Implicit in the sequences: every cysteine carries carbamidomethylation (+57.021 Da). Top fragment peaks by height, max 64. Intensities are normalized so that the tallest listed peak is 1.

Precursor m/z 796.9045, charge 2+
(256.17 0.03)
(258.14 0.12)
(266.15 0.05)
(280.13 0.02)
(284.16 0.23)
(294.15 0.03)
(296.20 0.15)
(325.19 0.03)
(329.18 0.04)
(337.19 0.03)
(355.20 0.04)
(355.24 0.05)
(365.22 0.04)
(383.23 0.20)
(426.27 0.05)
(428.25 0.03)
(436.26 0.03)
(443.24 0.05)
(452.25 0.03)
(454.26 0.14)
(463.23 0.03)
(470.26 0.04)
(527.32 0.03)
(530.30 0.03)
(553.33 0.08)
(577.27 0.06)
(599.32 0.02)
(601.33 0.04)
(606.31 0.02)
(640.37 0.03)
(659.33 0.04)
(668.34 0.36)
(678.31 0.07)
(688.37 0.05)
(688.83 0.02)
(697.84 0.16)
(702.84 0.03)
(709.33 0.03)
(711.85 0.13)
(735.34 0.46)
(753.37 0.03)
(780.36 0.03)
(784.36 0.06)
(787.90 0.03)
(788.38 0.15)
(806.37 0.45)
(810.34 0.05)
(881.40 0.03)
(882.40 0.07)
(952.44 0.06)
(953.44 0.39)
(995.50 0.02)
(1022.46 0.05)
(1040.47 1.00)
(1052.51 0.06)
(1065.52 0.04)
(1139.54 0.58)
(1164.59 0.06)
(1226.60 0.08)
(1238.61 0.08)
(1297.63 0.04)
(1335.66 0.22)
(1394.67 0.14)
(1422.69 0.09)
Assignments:
- y10, 1040.47
- y11, 1139.54
- y7, 735.34
- y8, 806.37
- y9, 953.44
- y13^2, 668.34
- internal VSP, 284.16
- y13, 1335.66
- internal VSPV, 383.23
- internal PVV, 296.20
- parent-NH3^2, 788.38
- b5, 454.26
- y14^2, 711.85
- b3, 258.14
- y14, 1422.69
- y12, 1238.61
- b6, 553.33
- y6, 678.31
- y5, 577.27
- y10-H2O, 1022.46
- a5, 426.27
- internal VSP-H2O, 266.15
- y13-H2O^2, 659.33
- internal PVVSFA, 601.33
- b4, 355.20
- parent-H2O^2, 787.90
- y14-H2O^2, 702.84
- b5-H2O, 436.26
- y4, 463.23
- b4-H2O, 337.19
- internal PVVSF, 530.30
Candidates, best first:
* AVSPVVSFAGTNSNSR (prob. 99%)
Calculated mass: 1591.7954 Da; Error: -0.6 ppm; Intensity explained: 78%; Bond coverage: 11 of 15; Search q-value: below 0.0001
Likely also present: VASAVVIATAGTGAEM[Oxidation]K [z=2] - y2 294.15, b4 329.18, b5 428.25, b6 527.32, y8 780.36, y9 881.40, y10 952.44, y11 1065.52, y12 1164.59

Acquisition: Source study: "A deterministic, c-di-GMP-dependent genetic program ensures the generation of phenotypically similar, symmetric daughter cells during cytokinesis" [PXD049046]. This one is from Myxococcus xanthus. Experimental condition: material: cells; treatment: biotin 100 µM and cephalexin 35 µg/ml; time: 4 h; medium: 1% CTT liquid medium; extract: streptavidin enrichment of biotinylated proteins, on-bead tryptic digest. The digesting enzyme was trypsin. Fragmentation by HCD; spectra measured on Orbitrap Exploris 480.